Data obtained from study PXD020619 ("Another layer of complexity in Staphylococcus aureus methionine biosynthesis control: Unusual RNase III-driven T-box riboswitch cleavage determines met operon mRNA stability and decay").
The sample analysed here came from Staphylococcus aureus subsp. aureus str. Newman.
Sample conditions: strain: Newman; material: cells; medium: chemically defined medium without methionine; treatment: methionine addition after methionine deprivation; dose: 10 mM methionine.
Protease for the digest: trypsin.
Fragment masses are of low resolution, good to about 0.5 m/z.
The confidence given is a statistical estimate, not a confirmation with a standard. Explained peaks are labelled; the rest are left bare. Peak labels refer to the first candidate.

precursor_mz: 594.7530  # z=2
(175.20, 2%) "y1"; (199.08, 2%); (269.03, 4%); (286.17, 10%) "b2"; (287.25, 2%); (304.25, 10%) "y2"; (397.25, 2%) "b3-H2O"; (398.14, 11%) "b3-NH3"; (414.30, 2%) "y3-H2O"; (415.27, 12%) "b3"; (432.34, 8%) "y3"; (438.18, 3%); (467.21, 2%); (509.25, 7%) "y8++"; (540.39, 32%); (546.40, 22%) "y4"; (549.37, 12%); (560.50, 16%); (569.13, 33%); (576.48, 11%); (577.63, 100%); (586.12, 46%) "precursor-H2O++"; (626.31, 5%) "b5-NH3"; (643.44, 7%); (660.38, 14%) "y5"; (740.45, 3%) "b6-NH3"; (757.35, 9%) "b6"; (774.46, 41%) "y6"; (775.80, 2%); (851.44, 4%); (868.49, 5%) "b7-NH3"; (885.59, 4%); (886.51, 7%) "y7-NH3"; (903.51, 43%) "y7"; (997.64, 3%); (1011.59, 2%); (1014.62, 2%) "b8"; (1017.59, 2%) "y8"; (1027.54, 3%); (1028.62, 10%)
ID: [+57.0215]-NNENNNQER - medium, 75%
Measured neutral mass: 1187.491 Da